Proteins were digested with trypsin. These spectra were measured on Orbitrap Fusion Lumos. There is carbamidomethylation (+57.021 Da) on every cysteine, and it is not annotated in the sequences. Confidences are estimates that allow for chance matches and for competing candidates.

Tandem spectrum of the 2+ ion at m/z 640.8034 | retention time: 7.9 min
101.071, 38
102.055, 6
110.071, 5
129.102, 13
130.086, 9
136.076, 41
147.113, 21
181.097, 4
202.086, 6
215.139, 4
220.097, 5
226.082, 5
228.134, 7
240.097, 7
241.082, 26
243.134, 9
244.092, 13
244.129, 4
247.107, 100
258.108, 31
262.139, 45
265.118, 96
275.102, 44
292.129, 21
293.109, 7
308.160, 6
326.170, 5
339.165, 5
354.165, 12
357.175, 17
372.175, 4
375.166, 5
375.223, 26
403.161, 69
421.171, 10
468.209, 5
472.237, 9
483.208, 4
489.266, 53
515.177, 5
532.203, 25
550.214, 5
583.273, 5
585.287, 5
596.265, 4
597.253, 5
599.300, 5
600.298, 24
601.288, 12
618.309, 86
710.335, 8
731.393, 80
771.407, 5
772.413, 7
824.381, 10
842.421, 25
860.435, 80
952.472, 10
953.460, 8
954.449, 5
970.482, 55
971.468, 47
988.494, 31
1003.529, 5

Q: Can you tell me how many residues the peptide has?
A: 10 residues.

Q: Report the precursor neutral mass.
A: 1279.592 Da, i.e. (m/z − 1.00728) × 2.

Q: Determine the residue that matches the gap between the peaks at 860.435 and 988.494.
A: The distance between the peaks is 128.059, which fits the residue mass of glutamine (Q), 128.059.

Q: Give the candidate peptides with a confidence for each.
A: EYQEIENLDK
Posterior probability: 99%

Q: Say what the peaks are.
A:
- 265.118: a(2)
- 618.309: y(5)
- 860.435: y(7)
- 731.393: y(6)
- 403.161: b(3)-H2O
- 970.482: y(8)-H2O
- 489.266: y(4)
- 971.468: y(8)-NH3
- 262.139: y(2)
- 275.102: b(2)-H2O
- 136.076: Imm-Y
- 101.071: Imm-Q
- 988.494: y(8)
- 258.108: internal-QE
- 375.223: y(3)
- 842.421: y(7)-H2O
- 532.203: b(4)-H2O
- 600.298: y(5)-H2O
- 147.113: y(1)
- 292.129: internal-YQ
- 357.175: internal-IEN
- 129.102: y(1)-H2O
- 244.092: internal-EN
- 354.165: internal-EIE-H2O
- 421.171: b(3)
- 472.237: y(4)-NH3
- 243.134: internal-EI
- 130.086: y(1)-NH3
- 240.097: internal-QE-H2O
- 293.109: b(2)
- 228.134: internal-NL
- 102.055: a(1)
- 550.214: b(4)
- 226.082: internal-EN-H2O
- 339.165: internal-IEN-H2O
- 215.139: internal-EI-CO
- 244.129: y(2)-H2O
- 372.175: internal-EIE

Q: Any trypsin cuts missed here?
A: Zero.

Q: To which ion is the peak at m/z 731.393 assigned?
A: m/z 731.393, ion y(6), the last 6 residues (IENLDK), charge 1+.